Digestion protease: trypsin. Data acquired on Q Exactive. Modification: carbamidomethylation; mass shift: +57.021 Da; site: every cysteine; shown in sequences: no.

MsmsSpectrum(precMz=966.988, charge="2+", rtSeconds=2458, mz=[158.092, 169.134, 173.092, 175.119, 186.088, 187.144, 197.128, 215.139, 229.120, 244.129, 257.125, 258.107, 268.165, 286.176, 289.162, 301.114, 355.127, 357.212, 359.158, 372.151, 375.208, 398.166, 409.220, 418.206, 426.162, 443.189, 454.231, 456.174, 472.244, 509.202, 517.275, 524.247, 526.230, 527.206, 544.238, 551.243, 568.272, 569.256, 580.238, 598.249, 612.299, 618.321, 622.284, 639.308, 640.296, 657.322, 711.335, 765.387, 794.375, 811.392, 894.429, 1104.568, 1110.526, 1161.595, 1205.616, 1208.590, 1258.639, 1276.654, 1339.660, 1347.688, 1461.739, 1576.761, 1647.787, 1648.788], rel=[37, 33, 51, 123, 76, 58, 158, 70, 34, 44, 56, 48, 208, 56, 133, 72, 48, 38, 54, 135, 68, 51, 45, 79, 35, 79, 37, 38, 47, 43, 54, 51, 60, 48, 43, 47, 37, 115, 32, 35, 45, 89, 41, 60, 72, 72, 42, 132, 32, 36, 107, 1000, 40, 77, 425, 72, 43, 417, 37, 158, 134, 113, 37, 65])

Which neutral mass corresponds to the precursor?
1931.961 Da, obtained as 2 × (m/z − 1.00728).

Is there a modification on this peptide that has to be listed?
No, none to report.

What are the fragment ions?
y(1)-NH3 158.092
internal TA 173.092
y(1) 175.119
internal NA 186.088
a(2) 187.144
b(2)-H2O 197.128
b(2) 215.139
internal VE 229.120
internal TAA 244.129
internal NAA 257.125
internal AAD 258.107
b(3)-H2O 268.165
b(3) 286.176
y(2) 289.162
internal ADN 301.114
b(4) 357.212
internal TAAD 359.158
internal AADN 372.151
y(3) 418.206
b(5)-H2O 454.231
b(5) 472.244
y(4) 517.275
b(6)-H2O 568.272
b(6)-NH3 569.256
y(5) 618.321
b(7)-H2O 639.308
b(7)-NH3 640.296
b(7) 657.322
b(8)-NH3 711.335
y(6) 765.387
b(9)-H2O 811.392
y(7) 894.429
y(9) 1104.568
y(10) 1205.616
y(11)-H2O 1258.639
y(11) 1276.654
y(12) 1347.688
y(13) 1461.739
y(14) 1576.761
y(15) 1647.787
y(15) 13C 1648.788

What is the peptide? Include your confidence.
LTAADNAATPIEFTVENR
Match probability: 0.99

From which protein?
Uncharacterized protein (MXAN_1365, Q1DCK1), residues 602 to 619.

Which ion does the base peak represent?
Ion: y(9). m/z: 1104.568. Corresponds to the last 9 residues (PIEFTVENR), charge 1+.

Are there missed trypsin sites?
Missed cleavages: none.